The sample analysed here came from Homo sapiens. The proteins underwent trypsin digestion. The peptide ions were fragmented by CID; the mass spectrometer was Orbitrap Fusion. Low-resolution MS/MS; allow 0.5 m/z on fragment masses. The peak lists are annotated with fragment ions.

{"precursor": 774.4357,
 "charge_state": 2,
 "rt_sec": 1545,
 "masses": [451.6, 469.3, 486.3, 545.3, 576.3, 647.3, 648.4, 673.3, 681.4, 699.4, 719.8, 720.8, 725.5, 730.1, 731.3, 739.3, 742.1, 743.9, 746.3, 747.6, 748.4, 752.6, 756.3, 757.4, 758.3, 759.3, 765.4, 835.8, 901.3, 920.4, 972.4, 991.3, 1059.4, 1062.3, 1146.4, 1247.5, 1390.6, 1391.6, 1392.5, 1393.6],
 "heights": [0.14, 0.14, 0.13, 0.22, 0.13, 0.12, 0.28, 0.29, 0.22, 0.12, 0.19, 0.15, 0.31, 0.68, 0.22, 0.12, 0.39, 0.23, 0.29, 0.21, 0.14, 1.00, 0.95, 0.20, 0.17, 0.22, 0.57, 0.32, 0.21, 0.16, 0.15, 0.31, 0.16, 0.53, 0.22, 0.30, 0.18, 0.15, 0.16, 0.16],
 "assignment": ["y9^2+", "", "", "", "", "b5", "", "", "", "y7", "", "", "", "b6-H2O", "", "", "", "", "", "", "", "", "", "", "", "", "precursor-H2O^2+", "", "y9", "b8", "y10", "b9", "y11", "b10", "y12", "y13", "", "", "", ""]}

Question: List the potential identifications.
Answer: (+229.16)-ATSSATTAAAPTLR, probability 0.99

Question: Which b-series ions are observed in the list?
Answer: b5, b8, b9 and b10.

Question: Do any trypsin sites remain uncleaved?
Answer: No missed sites.

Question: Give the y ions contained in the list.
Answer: y7, y9, y10, y11, y12 and y13.

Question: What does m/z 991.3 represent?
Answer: Ion: b9. m/z: 991.3. Corresponds to the first 9 residues (ATSSATTAA), charge 1+.